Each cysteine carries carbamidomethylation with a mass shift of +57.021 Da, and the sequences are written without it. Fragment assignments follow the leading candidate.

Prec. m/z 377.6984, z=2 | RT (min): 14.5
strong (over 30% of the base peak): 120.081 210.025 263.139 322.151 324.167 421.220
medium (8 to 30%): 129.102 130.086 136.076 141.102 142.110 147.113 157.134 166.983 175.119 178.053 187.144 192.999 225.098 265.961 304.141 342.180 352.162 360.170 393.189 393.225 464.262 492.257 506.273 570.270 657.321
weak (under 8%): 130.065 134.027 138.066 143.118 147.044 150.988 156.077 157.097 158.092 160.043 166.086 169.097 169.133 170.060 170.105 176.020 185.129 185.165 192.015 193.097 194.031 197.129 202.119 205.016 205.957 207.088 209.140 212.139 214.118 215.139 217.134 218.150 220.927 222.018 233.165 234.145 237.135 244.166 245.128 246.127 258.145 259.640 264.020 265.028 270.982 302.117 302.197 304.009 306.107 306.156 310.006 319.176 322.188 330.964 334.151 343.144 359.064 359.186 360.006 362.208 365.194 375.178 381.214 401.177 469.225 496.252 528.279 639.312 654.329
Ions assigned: 166.086 y1, 263.139 y2, 362.208 y3, 342.180 y6^2, 169.097 b2, 393.189 b4, 492.257 b5, 245.128 y2-H2O, 375.178 b4-H2O, 141.102 a2, 365.194 a4, 464.262 a5, 304.141 int PSH-H2O, 306.156 int SHV-H2O, 322.151 int PSH, 324.167 int SHV, 421.220 int PSHV, 120.081 F immonium
Suggested sequence: APSHVPF
Probability: 90%
PTMs: none
Precursor mass error: +1.7 ppm
Matched intensity: 38%
Backbone bonds with an ion: 5 of 6
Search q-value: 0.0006
Protein match: Apoptosis-inducing factor 1, mitochondrial (AIFM1, O95831)
Location: 128-134
Specificity: one end was not made by the enzyme

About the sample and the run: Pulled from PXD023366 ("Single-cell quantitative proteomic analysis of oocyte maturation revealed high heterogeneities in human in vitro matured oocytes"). Origin (species): Homo sapiens. Experimental condition: material: oocyte (single cell); time: metaphase II; treatment: in vitro maturation. The proteins underwent trypsin digestion. MS/MS on Q Exactive HF, fragmentation by HCD.